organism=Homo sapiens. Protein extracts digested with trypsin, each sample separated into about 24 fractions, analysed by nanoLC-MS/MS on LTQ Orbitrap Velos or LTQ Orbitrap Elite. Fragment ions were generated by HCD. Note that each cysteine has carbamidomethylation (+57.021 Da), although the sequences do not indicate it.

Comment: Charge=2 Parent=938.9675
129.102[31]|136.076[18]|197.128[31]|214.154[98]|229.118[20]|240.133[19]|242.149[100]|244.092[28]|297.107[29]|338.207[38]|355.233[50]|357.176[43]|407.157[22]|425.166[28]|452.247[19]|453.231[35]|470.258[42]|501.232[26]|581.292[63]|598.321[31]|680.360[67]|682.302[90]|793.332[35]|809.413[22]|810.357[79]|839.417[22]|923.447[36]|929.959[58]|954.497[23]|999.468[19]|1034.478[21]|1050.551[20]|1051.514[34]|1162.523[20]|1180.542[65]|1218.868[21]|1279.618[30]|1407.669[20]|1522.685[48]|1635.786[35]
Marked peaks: 136.076 -> immonium Y, 214.154 -> a2+, 229.118 -> LD internal, 242.149 -> b2+, 244.092 -> DQ internal, 297.107 -> y2+, 338.207 -> b3-NH3+, 355.233 -> b3+, 357.176 -> LDQ internal, 407.157 -> y3-H2O+, 425.166 -> y3+, 452.247 -> b4-H2O+, 453.231 -> b4-NH3+, 470.258 -> b4+, 501.232 -> KEQD internal, 581.292 -> b5-NH3+, 598.321 -> b5+, 680.360 -> b6-NH3+, 682.302 -> y5+, 793.332 -> y6-NH3+, 809.413 -> b7-NH3+, 810.357 -> y6+, 839.417 -> b14-H2O++, 923.447 -> y7+, 929.959 -> parent-H2O++, 954.497 -> b8+, 1034.478 -> y8-NH3+, 1050.551 -> b9-NH3+, 1051.514 -> y8+, 1162.523 -> y9-H2O+, 1180.542 -> y9+, 1279.618 -> y10+, 1407.669 -> y11+, 1522.685 -> y12+, 1635.786 -> y13+
Leading candidate: QLLDQVEQIQKEQDY, confident, 99%
Mods: none
Precursor error: -0.5 ppm
Matched intensity: 92%
Bonds covered: 11 of 14
From protein: Transmembrane emp24 domain-containing protein 4 (TMED4, Q7Z7H5)
Position in protein: 162-176
Organism: Homo sapiens
Measured neutral mass: 1875.920 Da
Residues the ladder does not order: Q1-L2, K11-E12, D14-Y15